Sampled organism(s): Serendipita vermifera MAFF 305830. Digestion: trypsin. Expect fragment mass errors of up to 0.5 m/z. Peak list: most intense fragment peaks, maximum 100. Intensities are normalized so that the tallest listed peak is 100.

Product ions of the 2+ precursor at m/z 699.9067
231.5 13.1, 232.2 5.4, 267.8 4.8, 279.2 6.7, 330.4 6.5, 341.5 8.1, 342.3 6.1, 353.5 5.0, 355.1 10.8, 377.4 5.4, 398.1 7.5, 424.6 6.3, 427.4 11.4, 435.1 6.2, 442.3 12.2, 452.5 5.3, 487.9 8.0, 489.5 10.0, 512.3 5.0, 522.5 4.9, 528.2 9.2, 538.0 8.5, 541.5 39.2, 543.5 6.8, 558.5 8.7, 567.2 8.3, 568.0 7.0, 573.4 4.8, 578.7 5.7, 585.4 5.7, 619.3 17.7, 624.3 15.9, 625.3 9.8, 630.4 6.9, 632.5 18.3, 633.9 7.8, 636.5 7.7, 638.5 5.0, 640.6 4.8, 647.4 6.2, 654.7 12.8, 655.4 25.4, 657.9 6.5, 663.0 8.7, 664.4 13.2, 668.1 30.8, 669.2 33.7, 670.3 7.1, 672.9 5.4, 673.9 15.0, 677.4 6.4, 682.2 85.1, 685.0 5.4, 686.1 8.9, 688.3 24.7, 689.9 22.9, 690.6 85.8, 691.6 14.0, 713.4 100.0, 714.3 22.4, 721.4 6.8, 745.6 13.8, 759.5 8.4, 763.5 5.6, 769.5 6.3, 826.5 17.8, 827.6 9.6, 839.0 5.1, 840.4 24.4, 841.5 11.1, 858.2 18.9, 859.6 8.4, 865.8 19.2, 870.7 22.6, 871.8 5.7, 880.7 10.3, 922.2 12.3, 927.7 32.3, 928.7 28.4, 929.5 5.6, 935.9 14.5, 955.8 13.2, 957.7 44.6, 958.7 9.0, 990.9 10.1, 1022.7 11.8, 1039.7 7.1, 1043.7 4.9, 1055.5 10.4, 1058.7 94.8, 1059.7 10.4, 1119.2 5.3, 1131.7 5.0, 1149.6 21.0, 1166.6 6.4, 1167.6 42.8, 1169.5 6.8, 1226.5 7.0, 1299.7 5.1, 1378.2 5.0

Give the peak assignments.
y2 (232.2); b4 (341.5); b5 (442.3); y5 (541.5); b7 (630.4); y6-18 (636.5); y6 (654.7); p-18(2+) (690.6); b8 (745.6); y7 (769.5); b9-18 (840.4); b9-18 iso1 (841.5); y8 (870.7); y8 iso1 (871.8); y9 (957.7); y9 iso1 (958.7); y10 (1058.7); y10 iso1 (1059.7); b12 (1167.6)

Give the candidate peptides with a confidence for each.
1. LAGVTSTDLPLVGR, 99%

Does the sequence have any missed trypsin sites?
Zero.

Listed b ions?
b4, b5, b7, b8 and b12.